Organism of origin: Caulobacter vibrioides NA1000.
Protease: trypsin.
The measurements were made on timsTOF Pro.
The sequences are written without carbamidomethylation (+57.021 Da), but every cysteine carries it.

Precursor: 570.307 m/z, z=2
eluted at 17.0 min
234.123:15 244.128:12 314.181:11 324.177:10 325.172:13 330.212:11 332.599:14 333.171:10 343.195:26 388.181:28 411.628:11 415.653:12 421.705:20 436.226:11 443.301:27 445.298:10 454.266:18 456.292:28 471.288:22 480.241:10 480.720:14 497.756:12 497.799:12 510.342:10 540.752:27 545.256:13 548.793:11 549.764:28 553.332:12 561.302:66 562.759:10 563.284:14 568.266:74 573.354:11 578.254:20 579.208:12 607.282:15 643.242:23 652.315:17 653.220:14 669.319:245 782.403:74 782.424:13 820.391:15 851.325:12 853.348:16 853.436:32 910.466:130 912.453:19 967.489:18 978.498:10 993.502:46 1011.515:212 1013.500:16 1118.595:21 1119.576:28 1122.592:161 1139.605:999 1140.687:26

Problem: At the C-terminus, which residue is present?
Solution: It is arginine (R).

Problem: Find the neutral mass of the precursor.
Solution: Neutral mass = 2 × (m/z − 1.00728) = 1138.599 Da.

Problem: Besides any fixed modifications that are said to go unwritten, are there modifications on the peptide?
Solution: None to report.

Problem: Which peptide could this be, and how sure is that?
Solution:
* KTGALTYTER 99%

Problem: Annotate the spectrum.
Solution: 343.195 int. TGAL, 388.181 y3-NH3, 454.266 b5-NH3, 471.288 b5, 561.302 prec-H2O²⁺, 568.266 y4, 669.319 y5, 782.403 y6, 853.436 y7, 910.466 y8, 993.502 y9-H2O, 1011.515 y9, 1139.605 prec

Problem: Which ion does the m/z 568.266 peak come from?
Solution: The peak at m/z 568.266 belongs to y4, i.e. the last 4 residues (YTER), charge 1+.

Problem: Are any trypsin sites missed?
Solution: Yes: after K1 (1 in all).